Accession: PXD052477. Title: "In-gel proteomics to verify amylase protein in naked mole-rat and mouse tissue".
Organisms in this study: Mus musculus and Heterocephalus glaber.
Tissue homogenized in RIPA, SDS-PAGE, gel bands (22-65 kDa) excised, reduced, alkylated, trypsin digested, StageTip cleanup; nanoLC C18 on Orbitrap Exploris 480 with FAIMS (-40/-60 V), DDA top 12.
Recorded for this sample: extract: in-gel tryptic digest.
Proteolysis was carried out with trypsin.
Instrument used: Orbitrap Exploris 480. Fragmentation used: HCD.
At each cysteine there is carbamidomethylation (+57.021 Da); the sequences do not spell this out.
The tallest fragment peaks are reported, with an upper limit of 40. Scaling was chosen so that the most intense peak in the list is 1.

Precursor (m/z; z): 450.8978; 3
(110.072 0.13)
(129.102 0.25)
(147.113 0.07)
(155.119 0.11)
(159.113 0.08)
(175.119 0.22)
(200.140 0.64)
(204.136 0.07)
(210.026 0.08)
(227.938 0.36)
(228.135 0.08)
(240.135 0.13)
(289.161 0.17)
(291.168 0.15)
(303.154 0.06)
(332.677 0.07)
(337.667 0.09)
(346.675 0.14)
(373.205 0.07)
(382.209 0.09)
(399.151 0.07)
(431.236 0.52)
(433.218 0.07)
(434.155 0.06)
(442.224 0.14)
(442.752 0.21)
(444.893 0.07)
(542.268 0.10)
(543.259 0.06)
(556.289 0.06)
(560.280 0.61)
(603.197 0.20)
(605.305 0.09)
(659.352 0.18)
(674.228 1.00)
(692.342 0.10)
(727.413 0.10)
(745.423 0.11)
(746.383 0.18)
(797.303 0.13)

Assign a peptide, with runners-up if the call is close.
{"[-17.0265]-QKVEHSVEGAQR": "confident, 99%"}

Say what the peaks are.
110.072 imm H, 175.119 y1, 240.135 b2, 303.154 b5^2, 337.667 b6-H2O^2, 346.675 b6^2, 431.236 y4, 433.218 y8-H2O^2, 442.224 y8^2, 444.893 p-H2O^3, 542.268 y5-H2O, 543.259 y5-NH3, 556.289 y10^2, 560.280 y5, 605.305 b5, 659.352 y6, 692.342 b6, 746.383 y7

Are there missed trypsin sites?
1 in total, after K2.

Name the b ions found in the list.
b2, b5 and b6.

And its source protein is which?
Junctophilin (Jph2, A0AAX6PSA0, Heterocephalus glaber), residues 363 to 374; it is shared, with other genes numbering 1.

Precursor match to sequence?
The m/z should be 450.8969 in theory, so the error is +2.1 ppm.